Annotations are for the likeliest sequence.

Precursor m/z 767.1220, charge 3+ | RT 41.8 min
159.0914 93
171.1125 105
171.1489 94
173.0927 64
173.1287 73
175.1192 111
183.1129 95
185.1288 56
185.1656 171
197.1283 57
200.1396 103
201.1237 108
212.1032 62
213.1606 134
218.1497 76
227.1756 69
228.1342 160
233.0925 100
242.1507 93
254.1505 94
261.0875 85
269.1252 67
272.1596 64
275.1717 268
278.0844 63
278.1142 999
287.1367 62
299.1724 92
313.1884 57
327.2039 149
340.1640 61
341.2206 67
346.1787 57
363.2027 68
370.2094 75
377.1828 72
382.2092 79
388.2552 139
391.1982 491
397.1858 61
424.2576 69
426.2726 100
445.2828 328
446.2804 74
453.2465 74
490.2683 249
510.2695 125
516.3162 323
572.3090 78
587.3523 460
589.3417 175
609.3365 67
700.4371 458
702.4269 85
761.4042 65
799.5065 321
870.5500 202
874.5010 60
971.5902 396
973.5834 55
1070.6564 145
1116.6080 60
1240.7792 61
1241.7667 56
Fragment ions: 218.1497 -> y2 +AK, 275.1717 -> y3 +G, 388.2552 -> y4 +L, 445.2828 -> y5 +G, 516.3162 -> y6 +A, 587.3523 -> y7 +A, 700.4371 -> y8 +I, 799.5065 -> y9 +V, 870.5500 -> y10 +A, 971.5902 -> y11 +T, 1070.6564 -> y12 +V, 1240.7792 -> y14 +GL, 278.1142 -> b2 +YN, 391.1982 -> b3 +I, 490.2683 -> b4 +V, 589.3417 -> b5 +V, 702.4269 -> b6 +I, 1116.6080 -> b12, 200.1396 -> y2-H2O, 201.1237 -> y2-NH3, 261.0875 -> b2-NH3, 572.3090 -> b5-NH3, 363.2027 -> a3, 171.1125 -> internal IG, 173.0927 -> internal TA, 185.1288 -> internal IA, 185.1656 -> internal IV-CO, 213.1606 -> internal IV, 228.1342 -> internal NI, 242.1507 -> internal IGA, 254.1505 -> internal VTA-H2O, 272.1596 -> internal VTA, 287.1367 -> internal GAGT, 299.1724 -> internal IGAG, 313.1884 -> internal IAAG, 327.2039 -> internal NIV, 341.2206 -> internal VIGA, 426.2726 -> internal NIVV
Interpretation: YNIVVIGAGTAGLVTAVIAAGLGAK
Probability correct: 99%
Lower-ranked matches: none found
Modified residues: none
Monoisotopic mass: 2298.3311 Da
Mass error: +5.7 ppm
Intensity explained: 79%
Protein match: Putative Mercuric reductase (NITMOv2_1011, A0A0K2G917)
Position in protein: 37-61
Precursor neutral mass: 2298.344 Da

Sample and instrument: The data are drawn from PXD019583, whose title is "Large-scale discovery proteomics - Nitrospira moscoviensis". Derived from Nitrospira moscoviensis. Conditions of this sample: strain: M-1; genome: NZ_CP011801.1; material: cells; medium: NOB mineral salts medium with nitrite; setting: membrane bioreactor, steady state; extract: membrane protein fraction (DDM solubilised). Cleavage enzyme: trypsin. Instrument for these spectra: Q Exactive.